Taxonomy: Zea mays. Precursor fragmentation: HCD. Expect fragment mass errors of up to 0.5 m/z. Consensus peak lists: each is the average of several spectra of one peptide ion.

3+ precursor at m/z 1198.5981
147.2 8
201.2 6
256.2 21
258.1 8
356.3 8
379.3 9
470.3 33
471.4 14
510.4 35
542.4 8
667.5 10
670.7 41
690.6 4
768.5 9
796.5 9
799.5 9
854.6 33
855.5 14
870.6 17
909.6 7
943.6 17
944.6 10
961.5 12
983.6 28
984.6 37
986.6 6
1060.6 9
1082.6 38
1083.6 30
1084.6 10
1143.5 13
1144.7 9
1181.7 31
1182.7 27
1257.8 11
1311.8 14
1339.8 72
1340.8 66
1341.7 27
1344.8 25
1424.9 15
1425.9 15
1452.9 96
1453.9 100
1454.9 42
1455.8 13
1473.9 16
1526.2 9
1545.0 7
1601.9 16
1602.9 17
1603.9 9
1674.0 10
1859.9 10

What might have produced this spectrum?
1. PVTVFGIRNPEEIPWGEAGAEYVVESTGVFTDK	99%

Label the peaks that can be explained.
147.2 -> y1, 510.4 -> y4, 854.6 -> y8, 983.6 -> y9, 1082.6 -> y10, 1181.7 -> y11, 1344.8 -> y12, 1473.9 -> y13, 1545.0 -> y14, 1601.9 -> y15, 1526.2 -> y28++, 870.6 -> b8, 984.6 -> b9, 1339.8 -> b12, 670.7 -> b12++, 1452.9 -> b13, 961.5 -> b17++, 379.3 -> b4-H2O, 1311.8 -> a12, 1424.9 -> a13, 855.5 -> y8 isotope, 1083.6 -> y10 isotope, 1182.7 -> y11 isotope, 1340.8 -> b12 isotope, 1453.9 -> b13 isotope, 1602.9 -> y15 isotope

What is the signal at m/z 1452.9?
The signal at m/z 1452.9 corresponds to b13, namely the first 13 residues (PVTVFGIRNPEEI), charge 1+.

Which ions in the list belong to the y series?
y1, y4, y8, y9, y10, y11, y12, y13, y14, y15 and y28.